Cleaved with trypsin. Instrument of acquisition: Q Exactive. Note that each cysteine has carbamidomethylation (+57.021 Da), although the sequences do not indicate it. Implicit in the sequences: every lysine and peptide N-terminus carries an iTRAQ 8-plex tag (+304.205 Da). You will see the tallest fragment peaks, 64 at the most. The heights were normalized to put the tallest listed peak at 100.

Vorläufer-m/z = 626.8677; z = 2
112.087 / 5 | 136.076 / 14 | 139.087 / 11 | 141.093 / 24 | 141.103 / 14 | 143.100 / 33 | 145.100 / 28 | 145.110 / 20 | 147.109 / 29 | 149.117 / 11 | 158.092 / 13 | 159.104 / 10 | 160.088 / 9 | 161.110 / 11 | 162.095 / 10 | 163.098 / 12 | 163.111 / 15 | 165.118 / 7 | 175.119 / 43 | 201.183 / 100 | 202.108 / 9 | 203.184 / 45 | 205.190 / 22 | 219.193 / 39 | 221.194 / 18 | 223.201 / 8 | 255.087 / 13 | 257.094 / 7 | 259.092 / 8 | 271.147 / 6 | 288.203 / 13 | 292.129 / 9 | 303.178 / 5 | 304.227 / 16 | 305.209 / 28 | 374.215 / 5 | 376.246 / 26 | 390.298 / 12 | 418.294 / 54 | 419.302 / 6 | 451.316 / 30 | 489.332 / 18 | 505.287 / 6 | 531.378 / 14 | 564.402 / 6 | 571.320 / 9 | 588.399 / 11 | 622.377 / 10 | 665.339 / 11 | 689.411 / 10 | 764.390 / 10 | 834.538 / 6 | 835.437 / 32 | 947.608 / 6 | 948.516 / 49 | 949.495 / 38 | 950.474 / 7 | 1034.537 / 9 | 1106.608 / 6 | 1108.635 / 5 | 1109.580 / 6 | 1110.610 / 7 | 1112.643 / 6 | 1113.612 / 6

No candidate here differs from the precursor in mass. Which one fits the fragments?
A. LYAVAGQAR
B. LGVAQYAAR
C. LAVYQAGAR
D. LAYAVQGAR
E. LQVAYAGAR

C, i.e. LAVYQAGAR.

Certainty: 98%
Assignments: 175.12 = y1 | 303.18 = y3 | 374.22 = y4 | 665.34 = y6 | 764.39 = y7 | 835.44 = y8 | 418.29 = b1 | 489.33 = b2 | 588.40 = b3 | 158.09 = y1-NH3 | 390.30 = a1 | 112.09 = imm. R-NH3 | 136.08 = imm. Y | 305.21 = intact tag